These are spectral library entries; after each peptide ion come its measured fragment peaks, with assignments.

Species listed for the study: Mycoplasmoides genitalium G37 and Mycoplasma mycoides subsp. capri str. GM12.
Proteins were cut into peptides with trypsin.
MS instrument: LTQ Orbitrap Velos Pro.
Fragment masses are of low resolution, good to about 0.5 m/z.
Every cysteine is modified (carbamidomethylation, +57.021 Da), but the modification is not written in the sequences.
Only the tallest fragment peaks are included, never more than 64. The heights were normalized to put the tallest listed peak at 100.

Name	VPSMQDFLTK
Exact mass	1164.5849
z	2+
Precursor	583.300
Product m/z	Height	Annotation
508.3	3
508.3	6	y4
508.4	6
508.5	4
534.2	5
534.3	4
566.3	3
623.3	3
623.4	3	y5
658.3	4
658.4	6	b6
658.5	3
699.1	4
699.2	4
751.3	5
751.4	7
751.5	10	y6
751.6	7
751.7	3
882.5	4
882.6	4	y7
882.7	3
934.5	4
934.7	3
951.3	4
951.5	11	y8-H2O
951.6	4
951.7	9
951.8	3
969.4	9
969.5	18
969.6	22	y8
969.7	11
969.8	5
970.7	2
1066.3	28
1066.5	77
1066.6	4
1066.7	100	y9
1066.8	3
1066.9	53
1067.0	13
1067.2	9
1129.7	5
1129.8	4
1145.7	5
1147.7	7
1147.8	7
1396.7	4
1396.8	3
1397.0	4
1417.7	2
1417.8	5
1418.0	4
1516.9	5
1517.0	6
1517.2	4
1530.7	3
1530.9	6
1531.0	5
1672.9	5
1673.0	9
1673.2	6
1937.7	8
Match confidence: very high, 99%